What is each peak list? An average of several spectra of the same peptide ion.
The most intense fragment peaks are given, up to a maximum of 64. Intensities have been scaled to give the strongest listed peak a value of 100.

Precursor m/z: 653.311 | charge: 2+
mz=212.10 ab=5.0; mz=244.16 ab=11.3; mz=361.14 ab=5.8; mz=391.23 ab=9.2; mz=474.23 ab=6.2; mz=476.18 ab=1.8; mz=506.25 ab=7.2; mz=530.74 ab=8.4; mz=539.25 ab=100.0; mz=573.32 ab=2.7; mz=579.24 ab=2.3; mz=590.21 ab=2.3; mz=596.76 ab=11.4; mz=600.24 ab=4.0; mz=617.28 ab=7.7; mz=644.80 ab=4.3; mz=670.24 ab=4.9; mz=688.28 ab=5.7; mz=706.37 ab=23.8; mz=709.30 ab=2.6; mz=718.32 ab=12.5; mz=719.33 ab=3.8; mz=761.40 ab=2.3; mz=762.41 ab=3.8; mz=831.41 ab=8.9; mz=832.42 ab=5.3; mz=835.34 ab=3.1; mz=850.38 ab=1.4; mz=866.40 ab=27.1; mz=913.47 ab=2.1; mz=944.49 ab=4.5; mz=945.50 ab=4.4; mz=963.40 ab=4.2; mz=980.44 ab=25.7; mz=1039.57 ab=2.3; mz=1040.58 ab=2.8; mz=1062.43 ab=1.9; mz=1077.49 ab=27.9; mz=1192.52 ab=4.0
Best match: IDPNC[Carbamidomethyl]SIDFPK
How sure: 0.99
Also possible: none in contention
Modified residues: carbamidomethylation on C5 | Monoisotopic mass: 1304.6071 Da | Matched intensity: 75% | Order not fixed by the main ion series: S6-I7, P10-K11
Assigned peaks:
mz=212.10 ab=5.0 id=internal PN; mz=244.16 ab=11.3 id=y2; mz=361.14 ab=5.8 id=unassigned; mz=391.23 ab=9.2 id=y3; mz=474.23 ab=6.2 id=unassigned; mz=476.18 ab=1.8 id=internal C[Carbamidomethyl]SID; mz=506.25 ab=7.2 id=y4; mz=530.74 ab=8.4 id=y9-NH3++; mz=539.25 ab=100.0 id=y9++; mz=573.32 ab=2.7 id=unassigned; mz=579.24 ab=2.3 id=unassigned; mz=590.21 ab=2.3 id=unassigned; mz=596.76 ab=11.4 id=y10++; mz=600.24 ab=4.0 id=b5; mz=617.28 ab=7.7 id=unassigned; mz=644.80 ab=4.3 id=precursor-NH3++; mz=670.24 ab=4.9 id=b6-NH3; mz=688.28 ab=5.7 id=unassigned; mz=706.37 ab=23.8 id=y6; mz=709.30 ab=2.6 id=unassigned; mz=718.32 ab=12.5 id=unassigned; mz=719.33 ab=3.8 id=unassigned; mz=761.40 ab=2.3 id=unassigned; mz=762.41 ab=3.8 id=unassigned; mz=831.41 ab=8.9 id=unassigned; mz=832.42 ab=5.3 id=unassigned; mz=835.34 ab=3.1 id=unassigned; mz=850.38 ab=1.4 id=unassigned; mz=866.40 ab=27.1 id=y7; mz=913.47 ab=2.1 id=unassigned; mz=944.49 ab=4.5 id=unassigned; mz=945.50 ab=4.4 id=unassigned; mz=963.40 ab=4.2 id=y8-NH3; mz=980.44 ab=25.7 id=y8; mz=1039.57 ab=2.3 id=unassigned; mz=1040.58 ab=2.8 id=unassigned; mz=1062.43 ab=1.9 id=unassigned; mz=1077.49 ab=27.9 id=y9; mz=1192.52 ab=4.0 id=y10

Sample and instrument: The sample was taken from Zea mays. The data were collected using CID fragmentation.